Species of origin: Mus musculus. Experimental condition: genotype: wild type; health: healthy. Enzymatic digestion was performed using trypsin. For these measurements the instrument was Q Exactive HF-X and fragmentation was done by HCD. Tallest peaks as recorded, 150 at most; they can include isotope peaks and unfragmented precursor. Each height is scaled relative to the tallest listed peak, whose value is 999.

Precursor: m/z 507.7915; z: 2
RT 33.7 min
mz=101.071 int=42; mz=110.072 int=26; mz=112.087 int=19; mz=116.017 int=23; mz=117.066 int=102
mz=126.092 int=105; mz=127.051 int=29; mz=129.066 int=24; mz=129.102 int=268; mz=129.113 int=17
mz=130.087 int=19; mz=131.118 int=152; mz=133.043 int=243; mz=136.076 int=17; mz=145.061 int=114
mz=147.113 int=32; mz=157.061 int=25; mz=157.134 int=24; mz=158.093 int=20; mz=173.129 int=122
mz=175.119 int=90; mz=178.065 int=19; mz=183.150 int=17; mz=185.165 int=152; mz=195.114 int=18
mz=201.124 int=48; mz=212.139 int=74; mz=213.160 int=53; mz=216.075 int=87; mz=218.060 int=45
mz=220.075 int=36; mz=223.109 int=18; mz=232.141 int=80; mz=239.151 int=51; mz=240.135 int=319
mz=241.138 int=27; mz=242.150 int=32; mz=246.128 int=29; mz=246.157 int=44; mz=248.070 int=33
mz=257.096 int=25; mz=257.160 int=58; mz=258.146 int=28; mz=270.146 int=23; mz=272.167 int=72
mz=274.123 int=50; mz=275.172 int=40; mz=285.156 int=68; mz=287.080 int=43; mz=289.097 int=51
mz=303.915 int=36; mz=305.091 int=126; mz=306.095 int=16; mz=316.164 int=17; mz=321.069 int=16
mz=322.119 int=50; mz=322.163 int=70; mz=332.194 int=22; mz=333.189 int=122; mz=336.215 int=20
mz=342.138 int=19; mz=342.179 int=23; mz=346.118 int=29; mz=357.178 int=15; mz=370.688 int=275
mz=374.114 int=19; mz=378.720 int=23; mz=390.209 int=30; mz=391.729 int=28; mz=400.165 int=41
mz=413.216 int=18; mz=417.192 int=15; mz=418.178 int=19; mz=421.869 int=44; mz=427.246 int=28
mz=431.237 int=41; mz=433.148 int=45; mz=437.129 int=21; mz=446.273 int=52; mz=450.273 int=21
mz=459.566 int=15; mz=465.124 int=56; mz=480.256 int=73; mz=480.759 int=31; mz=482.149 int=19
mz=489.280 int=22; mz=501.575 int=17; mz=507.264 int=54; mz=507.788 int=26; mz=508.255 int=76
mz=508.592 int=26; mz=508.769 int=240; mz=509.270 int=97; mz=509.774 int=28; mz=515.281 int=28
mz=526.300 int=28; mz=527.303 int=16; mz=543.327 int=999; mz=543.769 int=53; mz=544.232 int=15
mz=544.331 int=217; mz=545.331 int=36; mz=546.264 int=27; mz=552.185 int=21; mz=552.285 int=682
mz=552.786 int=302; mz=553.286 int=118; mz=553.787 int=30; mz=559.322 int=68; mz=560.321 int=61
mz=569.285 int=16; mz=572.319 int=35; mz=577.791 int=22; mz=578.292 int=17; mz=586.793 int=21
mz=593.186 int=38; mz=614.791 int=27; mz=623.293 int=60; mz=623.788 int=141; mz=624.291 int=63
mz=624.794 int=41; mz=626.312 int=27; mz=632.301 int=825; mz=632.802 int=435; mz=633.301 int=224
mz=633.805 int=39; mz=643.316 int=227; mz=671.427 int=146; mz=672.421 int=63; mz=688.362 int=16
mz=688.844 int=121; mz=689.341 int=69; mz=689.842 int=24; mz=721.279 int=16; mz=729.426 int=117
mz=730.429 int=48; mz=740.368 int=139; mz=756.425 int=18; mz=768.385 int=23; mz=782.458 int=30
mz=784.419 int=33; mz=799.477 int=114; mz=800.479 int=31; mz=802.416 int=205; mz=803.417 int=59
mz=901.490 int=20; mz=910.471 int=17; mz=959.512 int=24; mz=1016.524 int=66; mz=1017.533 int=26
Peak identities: 175.12 -> y1 +R, 232.14 -> y2 +G, 390.21 -> y4 +AS, 489.28 -> y5 +V, 802.42 -> y9, 901.49 -> y10 +V, 213.16 -> b2 +IV, 526.30 -> b6, 158.09 -> y1-NH3, 185.17 -> a2, 507.79 -> precursor²⁺, 101.07 -> imm(Q), 112.09 -> imm(R-NH3), 129.11 -> imm(R), 527.30 -> b6+i, 803.42 -> y9+i
Possible sequences:
1. IVGGQAVASGR | highly likely
Theoretical neutral mass: 1013.5618 Da | Precursor error: +6.6 ppm | Intensity explained: 8% | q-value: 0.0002 | Source protein: Transmembrane protease serine 5 (Tmprss5, Q9ER04) | Residues: 218-228 | Protein's organism: Mus musculus | Measured neutral mass: 1013.568 Da | Stretches of unproven order: G3-A6, A8-S9